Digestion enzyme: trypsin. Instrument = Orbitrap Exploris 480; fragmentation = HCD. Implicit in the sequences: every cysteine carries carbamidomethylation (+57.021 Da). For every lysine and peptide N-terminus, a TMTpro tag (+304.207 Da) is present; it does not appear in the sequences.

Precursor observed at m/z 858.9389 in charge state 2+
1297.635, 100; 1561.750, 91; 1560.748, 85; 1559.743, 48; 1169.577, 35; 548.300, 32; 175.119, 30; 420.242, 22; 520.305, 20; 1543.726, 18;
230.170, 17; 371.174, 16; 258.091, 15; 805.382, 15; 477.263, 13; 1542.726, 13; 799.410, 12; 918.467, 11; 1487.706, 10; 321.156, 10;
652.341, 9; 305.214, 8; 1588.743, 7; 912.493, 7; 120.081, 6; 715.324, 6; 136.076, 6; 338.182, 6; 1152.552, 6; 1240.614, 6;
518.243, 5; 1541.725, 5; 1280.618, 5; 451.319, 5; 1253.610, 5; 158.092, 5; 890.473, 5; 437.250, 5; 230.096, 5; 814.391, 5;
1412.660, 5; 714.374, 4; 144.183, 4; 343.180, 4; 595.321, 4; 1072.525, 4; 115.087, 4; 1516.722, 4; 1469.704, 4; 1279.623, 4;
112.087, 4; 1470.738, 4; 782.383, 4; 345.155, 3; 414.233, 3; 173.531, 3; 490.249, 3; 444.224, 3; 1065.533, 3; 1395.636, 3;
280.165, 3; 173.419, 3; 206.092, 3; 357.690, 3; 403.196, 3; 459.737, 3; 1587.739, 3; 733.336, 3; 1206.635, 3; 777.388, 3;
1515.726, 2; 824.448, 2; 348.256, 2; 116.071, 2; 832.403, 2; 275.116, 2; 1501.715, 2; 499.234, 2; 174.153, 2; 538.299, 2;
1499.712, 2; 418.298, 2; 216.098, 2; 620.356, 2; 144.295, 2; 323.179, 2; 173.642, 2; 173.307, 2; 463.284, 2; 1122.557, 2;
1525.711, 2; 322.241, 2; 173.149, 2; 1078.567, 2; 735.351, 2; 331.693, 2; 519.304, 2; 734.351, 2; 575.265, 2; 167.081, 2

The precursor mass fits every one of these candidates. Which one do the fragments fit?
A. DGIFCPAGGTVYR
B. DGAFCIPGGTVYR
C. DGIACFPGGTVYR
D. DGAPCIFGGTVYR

(D)

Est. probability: 99%
Annotation: 112.09 = Imm-R-NH3; 120.08 = Imm-F; 136.08 = Imm-Y; 158.09 = y1-NH3; 175.12 = y1; 216.10 = int(GGT); 230.10 = int(PC-CO); 258.09 = int(PC); 305.21 = whole tag; 321.16 = y2-NH3; 338.18 = y2; 371.17 = int(PCI); 420.24 = b1; 437.25 = y3; 477.26 = b2; 518.24 = int(PCIF); 520.31 = a3; 538.30 = y4; 548.30 = b3; 575.27 = int(PCIFG); 595.32 = y5; 652.34 = y6; 777.39 = a5; 782.38 = y7-NH3; 799.41 = y7; 805.38 = b5; 890.47 = a6; 912.49 = y8; 918.47 = b6; 1065.53 = b7; 1072.53 = y9; 1122.56 = b8; 1152.55 = y10-NH3; 1169.58 = y10; 1240.61 = y11; 1279.62 = y12-H2O; 1280.62 = b10; 1297.64 = y12